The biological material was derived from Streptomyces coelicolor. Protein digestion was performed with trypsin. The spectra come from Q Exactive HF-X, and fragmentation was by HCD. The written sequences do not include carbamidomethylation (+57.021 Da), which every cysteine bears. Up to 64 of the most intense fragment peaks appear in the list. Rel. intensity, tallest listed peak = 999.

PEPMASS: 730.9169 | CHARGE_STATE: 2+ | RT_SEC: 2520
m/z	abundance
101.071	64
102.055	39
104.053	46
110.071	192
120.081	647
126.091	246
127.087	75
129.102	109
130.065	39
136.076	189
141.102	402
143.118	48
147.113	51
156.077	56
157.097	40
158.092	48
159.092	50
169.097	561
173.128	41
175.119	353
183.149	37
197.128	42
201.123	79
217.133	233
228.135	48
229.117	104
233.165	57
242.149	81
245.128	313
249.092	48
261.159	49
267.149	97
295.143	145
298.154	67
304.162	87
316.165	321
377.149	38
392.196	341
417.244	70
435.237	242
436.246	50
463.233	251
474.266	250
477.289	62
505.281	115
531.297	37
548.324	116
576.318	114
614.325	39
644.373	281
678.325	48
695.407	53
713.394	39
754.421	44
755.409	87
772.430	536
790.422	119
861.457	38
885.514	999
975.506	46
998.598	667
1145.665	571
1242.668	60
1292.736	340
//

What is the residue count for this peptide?
The peptide has 12 residues.

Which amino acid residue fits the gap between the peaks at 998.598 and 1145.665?
Taking the difference yields 147.067, in agreement with phenylalanine (F), residue mass 147.068.

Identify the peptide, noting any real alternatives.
{"APFFIIQK[+42.0106]GLER": 0.99}

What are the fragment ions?
imm(Q)	101.071
imm(E)	102.055
imm(F)	120.081
imm(K(ac)-NH3)	126.091
a2	141.102
imm(K(ac))	143.118
y1-NH3	158.092
b2	169.097
y1	175.119
int. PF-CO	217.133
int. K[+42.0106]G	228.135
int. FI-CO	233.165
int. IQ	242.149
int. PF	245.128
int. FI	261.159
int. FF-CO	267.149
int. FF	295.143
b3-H2O	298.154
y2	304.162
b3	316.165
int. PFF	392.196
y3	417.244
a4	435.237
b4	463.233
y4	474.266
int. PFFI	505.281
a5	548.324
b5	576.318
y5	644.373
y6-H2O	754.421
y6-NH3	755.409
y6	772.430
y7	885.514
y8	998.598
y9	1145.665
y10	1292.736

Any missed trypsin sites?
Zero missed sites.

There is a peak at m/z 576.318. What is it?
Assignment for m/z 576.318: b5, i.e. the first 5 residues (APFFI), charge 1+.